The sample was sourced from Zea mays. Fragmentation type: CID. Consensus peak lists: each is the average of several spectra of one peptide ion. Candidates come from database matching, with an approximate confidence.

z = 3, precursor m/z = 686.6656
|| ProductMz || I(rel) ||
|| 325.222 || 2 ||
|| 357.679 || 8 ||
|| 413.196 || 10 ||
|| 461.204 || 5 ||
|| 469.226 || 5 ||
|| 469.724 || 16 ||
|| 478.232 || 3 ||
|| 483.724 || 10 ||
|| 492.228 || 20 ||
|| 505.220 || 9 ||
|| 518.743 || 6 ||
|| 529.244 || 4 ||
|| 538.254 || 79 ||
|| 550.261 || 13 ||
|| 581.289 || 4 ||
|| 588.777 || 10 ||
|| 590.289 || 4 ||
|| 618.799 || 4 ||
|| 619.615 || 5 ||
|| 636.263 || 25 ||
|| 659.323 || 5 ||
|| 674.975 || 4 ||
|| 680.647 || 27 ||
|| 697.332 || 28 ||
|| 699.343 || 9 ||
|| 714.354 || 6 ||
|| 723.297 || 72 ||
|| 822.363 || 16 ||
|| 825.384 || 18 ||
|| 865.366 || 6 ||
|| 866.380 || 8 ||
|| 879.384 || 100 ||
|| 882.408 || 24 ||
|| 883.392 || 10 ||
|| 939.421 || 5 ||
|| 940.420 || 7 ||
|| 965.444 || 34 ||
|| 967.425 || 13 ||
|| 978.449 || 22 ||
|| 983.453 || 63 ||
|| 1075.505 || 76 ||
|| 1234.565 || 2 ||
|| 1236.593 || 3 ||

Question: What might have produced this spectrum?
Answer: ALHGGNFQGTPVGVSMDNTR
Conf.: near certain

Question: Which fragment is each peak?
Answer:
879.38: y8
538.25: y10++
1075.51: y10
723.30: y6
983.45: b10
965.44: b10-H2O
697.33: b7
680.65: parent-H2O+++
636.26: y5
882.41: b9
978.45: y9
492.23: b10++
825.38: b8
822.36: y7
550.26: b6
588.78: y11++
413.20: b8++
883.39: b18-NH3++
659.32: b14-H2O++
581.29: b12-H2O++
618.80: b13++
529.24: y10-H2O++
590.29: b12++
1236.59: b13

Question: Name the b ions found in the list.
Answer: b6, b7, b8, b9, b10, b12 and b13.

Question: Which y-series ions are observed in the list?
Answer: y5, y6, y7, y8, y9, y10 and y11.

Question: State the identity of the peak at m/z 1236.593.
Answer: Identity of m/z 1236.593: b13 - the first 13 residues (ALHGGNFQGTPVG), charge 1+.